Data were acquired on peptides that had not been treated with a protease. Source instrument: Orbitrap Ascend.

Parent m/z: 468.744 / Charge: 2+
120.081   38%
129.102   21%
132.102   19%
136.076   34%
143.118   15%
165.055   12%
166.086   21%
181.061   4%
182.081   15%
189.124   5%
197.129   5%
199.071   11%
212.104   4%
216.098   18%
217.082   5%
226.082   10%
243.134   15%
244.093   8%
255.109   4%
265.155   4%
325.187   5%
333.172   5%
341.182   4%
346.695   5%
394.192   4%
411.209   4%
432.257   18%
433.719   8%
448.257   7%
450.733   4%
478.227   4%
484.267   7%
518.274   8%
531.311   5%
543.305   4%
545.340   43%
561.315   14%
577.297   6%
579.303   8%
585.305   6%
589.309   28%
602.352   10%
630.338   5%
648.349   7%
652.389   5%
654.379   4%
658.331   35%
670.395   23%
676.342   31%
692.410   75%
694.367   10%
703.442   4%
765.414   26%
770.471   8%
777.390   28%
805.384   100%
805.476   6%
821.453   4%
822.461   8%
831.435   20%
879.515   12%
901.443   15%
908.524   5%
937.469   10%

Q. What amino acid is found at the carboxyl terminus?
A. Leucine or isoleucine, symbol L/I.

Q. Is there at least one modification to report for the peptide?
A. None.

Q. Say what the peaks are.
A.
132.102 → y1+
821.453 → y7+
518.274 → b4+
589.309 → b5+
676.342 → b6+
805.384 → b7+
243.134 → y2-H2O+
255.109 → b2-NH3+
658.331 → b6-H2O+
394.192 → b7-H2O++
561.315 → a5+
648.349 → a6+
777.390 → a7+
120.081 → imm. F

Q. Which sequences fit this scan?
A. DRVFASEL - near certain